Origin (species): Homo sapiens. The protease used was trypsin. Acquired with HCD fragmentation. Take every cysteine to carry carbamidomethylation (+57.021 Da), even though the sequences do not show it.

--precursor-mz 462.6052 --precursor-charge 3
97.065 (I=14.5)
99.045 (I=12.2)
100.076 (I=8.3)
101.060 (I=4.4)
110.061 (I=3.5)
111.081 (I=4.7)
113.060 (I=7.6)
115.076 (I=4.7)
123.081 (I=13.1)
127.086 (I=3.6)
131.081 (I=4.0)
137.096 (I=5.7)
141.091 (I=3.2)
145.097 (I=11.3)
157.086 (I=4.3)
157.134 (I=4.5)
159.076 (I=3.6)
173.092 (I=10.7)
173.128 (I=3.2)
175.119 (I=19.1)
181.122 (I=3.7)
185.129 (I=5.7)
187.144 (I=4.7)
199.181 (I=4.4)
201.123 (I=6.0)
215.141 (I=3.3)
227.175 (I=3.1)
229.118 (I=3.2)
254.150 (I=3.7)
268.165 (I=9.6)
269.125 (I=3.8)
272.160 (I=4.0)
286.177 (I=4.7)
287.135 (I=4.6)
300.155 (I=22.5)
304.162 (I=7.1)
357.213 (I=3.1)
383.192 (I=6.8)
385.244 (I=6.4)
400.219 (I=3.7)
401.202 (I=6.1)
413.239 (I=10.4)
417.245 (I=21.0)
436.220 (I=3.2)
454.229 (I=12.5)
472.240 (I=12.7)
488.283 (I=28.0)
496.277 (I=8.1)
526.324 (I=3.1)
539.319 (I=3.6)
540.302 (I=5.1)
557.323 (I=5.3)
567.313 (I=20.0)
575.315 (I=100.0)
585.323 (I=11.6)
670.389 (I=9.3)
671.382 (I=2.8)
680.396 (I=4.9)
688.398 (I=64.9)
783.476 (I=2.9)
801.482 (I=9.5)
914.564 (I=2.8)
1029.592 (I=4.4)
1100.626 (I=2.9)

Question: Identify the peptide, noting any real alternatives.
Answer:
* ATIADLILSALER - near certain, 99%

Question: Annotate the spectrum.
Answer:
175.119,y1
304.162,y2
417.245,y3
488.283,y4
575.315,y5
688.398,y6
801.482,y7
914.564,y8
1029.592,y9
1100.626,y10
173.092,b2
286.177,b3
357.213,b4
472.240,b5
585.323,b6
287.135,y2-NH3
400.219,y3-NH3
670.389,y6-H2O
783.476,y7-H2O
268.165,b3-H2O
454.229,b5-H2O
567.313,b6-H2O
680.396,b7-H2O
145.097,a2
131.081,int SA-CO
157.134,int IA-CO
159.076,int SA
173.128,int LS-CO
185.129,int IA
199.181,int LI-CO
201.123,int LS
227.175,int LI
229.118,int DL
254.150,int LSA-H2O
272.160,int LSA
300.155,int IAD
385.244,int ILSA
401.202,int TIAD
413.239,int IADL

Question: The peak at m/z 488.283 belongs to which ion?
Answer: m/z 488.283 is assigned as y4, that is, the last 4 residues (ALER), charge 1+.